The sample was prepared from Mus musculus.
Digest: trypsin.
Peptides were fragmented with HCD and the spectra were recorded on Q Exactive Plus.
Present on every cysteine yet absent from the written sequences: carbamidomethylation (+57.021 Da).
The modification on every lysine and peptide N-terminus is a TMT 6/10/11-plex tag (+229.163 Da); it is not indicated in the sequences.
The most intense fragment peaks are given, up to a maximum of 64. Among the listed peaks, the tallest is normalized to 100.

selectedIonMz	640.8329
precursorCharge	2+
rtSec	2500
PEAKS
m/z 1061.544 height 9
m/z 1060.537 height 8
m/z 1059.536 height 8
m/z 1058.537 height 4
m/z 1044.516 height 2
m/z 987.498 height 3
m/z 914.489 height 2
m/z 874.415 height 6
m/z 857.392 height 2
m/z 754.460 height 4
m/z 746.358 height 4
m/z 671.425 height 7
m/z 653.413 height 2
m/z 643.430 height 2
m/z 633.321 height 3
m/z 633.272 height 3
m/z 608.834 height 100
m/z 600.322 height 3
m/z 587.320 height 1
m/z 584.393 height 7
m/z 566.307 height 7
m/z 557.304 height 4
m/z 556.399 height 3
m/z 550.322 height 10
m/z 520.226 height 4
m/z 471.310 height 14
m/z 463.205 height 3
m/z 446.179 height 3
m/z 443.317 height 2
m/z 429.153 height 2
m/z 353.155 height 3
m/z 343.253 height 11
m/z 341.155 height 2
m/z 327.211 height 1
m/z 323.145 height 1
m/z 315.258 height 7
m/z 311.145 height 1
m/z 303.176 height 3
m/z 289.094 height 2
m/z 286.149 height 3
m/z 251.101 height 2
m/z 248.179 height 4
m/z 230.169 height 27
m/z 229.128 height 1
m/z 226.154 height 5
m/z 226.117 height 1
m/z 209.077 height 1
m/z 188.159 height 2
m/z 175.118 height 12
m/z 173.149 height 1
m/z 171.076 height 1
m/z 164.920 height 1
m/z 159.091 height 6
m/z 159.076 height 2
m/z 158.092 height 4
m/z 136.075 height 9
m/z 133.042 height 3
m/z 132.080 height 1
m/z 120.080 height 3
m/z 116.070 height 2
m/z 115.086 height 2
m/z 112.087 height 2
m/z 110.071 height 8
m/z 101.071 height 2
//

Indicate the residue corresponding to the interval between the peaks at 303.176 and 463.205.
Measured gap 160.029 versus residue mass 160.031: a match to cysteine (C) with carbamidomethylation.

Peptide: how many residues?
8 amino acid residues.

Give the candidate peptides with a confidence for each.
LQISM[Oxidation]CQR [confident]

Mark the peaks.
175.118 y1 | 303.176 y2 | 463.205 y3 | 343.253 b1 | 471.310 b2 | 584.393 b3 | 671.425 b4 | 158.092 y1-NH3 | 286.149 y2-NH3 | 446.179 y3-NH3 | 633.272 y5-CH4SO | 746.358 y6-CH4SO | 874.415 y7-CH4SO | 653.413 b4-H2O | 754.460 b5-CH4SO | 914.489 b6-CH4SO | 315.258 a1 | 443.317 a2 | 556.399 a3 | 643.430 a4 | 608.834 precursor-CH4SO^2 | 101.071 Imm-Q | 112.087 Imm-R-NH3 | 133.042 Imm-C(cam) | 230.169 intact tag

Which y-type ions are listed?
y1, y2 and y3.

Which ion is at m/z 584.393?
The ion b3 gives the peak at m/z 584.393; it corresponds to the first 3 residues (LQI), charge 1+.